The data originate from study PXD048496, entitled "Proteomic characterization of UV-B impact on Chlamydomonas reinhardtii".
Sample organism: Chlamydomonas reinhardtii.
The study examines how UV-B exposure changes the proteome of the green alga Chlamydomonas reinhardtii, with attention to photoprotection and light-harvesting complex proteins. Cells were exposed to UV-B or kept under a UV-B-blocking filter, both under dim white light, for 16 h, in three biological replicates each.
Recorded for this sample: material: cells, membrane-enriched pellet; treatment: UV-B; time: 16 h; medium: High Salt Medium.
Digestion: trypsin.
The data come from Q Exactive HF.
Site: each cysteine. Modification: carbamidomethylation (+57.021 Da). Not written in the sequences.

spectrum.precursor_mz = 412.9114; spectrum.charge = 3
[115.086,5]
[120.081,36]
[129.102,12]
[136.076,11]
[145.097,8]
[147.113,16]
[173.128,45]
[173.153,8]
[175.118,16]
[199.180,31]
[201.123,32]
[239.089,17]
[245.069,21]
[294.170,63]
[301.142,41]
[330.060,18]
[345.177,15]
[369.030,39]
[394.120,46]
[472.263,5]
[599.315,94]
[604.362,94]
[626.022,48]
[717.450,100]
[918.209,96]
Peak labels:
m/z 147.113: y1
m/z 604.362: y5
m/z 717.450: y6
m/z 201.123: b2
m/z 129.102: y1-H2O
m/z 294.170: y5-NH3²⁺
m/z 173.128: a2
m/z 345.177: int. TDK
m/z 120.081: immonium F
Proposed peptide: SLTAFLTDKIK, probability 0.90
Chemical formula: C57H97N13O17
Calculated monoisotopic mass: 1235.7125 Da
Precursor error: -0.1 ppm
Explained intensity: 45%
Backbone bonds with an ion: 4 of 10
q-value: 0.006
Neutral mass: 1235.712 Da